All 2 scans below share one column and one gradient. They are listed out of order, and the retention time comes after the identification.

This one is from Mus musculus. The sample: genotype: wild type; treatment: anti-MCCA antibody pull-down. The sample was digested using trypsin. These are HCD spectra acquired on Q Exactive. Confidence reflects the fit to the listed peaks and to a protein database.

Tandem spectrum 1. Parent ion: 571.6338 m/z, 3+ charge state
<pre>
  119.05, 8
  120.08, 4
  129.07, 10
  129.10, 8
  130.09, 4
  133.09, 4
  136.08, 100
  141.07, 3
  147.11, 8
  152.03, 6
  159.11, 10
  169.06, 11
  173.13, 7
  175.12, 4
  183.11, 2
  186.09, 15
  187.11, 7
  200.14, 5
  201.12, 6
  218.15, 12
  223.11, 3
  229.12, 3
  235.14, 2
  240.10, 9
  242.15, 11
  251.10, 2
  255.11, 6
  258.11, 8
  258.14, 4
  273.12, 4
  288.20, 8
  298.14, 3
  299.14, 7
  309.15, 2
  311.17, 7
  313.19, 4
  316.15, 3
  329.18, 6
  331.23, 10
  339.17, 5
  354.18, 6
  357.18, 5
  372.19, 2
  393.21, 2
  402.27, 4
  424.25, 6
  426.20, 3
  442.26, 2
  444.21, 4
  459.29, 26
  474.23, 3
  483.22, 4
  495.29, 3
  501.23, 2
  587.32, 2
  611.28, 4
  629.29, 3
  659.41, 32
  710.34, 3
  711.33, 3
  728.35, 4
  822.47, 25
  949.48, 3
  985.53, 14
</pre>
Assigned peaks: internal-GA = 129.07, y1-H2O = 129.10, y1-NH3 = 130.09, immonium Y = 136.08, y1 = 147.11, internal-SV-CO = 159.11, b2-NH3 = 169.06, b2 = 186.09, internal-SV = 187.11, y2-H2O = 200.14, y2-NH3 = 201.12, y2 = 218.15, internal-YS-CO = 223.11, internal-VQ(+0.98) = 229.12, internal-IGA = 242.15, internal-YS = 251.10, b3-H2O = 255.11, internal-Q(+0.98)Q = 258.11, internal-SIG = 258.14, b3 = 273.12, internal-SVQ(+0.98)-H2O = 298.14, internal-GALA = 313.19, internal-SVQ(+0.98) = 316.15, internal-SIGA = 329.18, y3 = 331.23, b4-H2O = 354.18, internal-VQ(+0.98)Q = 357.18, b4 = 372.19, y4 = 402.27, internal-VYY = 426.20, y5-NH3 = 442.26, internal-QSVQ(+0.98) = 444.21, y5 = 459.29, b5-H2O = 483.22, b5 = 501.23, b6-H2O = 611.28, b6 = 629.29, y7 = 659.41, b7-H2O = 710.34, b7-NH3 = 711.33, b7 = 728.35, y8 = 822.47, y9 = 985.53
Peptide candidates:
- GQSVQ(+0.98)QVYYSIGALAK - 95%
RT (min): 29.9

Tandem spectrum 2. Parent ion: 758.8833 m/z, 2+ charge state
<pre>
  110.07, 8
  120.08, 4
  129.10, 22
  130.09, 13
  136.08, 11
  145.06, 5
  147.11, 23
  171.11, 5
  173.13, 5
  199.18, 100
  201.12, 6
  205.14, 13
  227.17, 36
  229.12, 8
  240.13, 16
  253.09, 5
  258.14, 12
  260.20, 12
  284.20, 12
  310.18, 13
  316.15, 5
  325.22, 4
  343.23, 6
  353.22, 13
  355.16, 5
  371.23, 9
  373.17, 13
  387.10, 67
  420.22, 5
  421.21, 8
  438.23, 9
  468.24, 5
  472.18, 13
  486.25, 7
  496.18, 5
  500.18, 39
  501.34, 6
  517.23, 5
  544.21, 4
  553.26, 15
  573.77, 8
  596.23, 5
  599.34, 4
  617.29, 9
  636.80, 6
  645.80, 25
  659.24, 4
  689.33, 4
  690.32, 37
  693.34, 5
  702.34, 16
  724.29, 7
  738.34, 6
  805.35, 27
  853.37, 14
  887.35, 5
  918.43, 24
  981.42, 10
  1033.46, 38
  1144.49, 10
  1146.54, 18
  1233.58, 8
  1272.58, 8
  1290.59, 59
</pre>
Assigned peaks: immonium H = 110.07, y1-H2O = 129.10, y1-NH3 = 130.09, immonium Y = 136.08, internal-GS = 145.06, y1 = 147.11, internal-LG = 171.11, internal-SL-CO = 173.13, a2 = 199.18, internal-SL = 201.12, b2 = 227.17, internal-LD = 229.12, internal-LGS-H2O = 240.13, internal-DH = 253.09, internal-LGS = 258.14, b3 = 284.20, y2 = 310.18, internal-SLD = 316.15, a4 = 343.23, b4-H2O = 353.22, b4 = 371.23, internal-GSLD = 373.17, y3-H2O = 420.22, y3-NH3 = 421.21, y3 = 438.23, internal-DHN(+0.98)Q = 496.18, y8²⁺ = 517.23, internal-HN(+0.98)QY = 544.21, y4 = 553.26, y9²⁺ = 573.77, b6 = 599.34, y10²⁺ = 617.29, y11-H2O²⁺ = 636.80, y11²⁺ = 645.80, y5 = 690.32, y12-H2O²⁺ = 693.34, y12²⁺ = 702.34, y6 = 805.35, y7 = 918.43, y8 = 1033.46, y9 = 1146.54, y10 = 1233.58, y11-H2O = 1272.58, y11 = 1290.59
Peptide candidates:
- LLGSLDIDHN(+0.98)QYK - 98%
RT (min): 20.4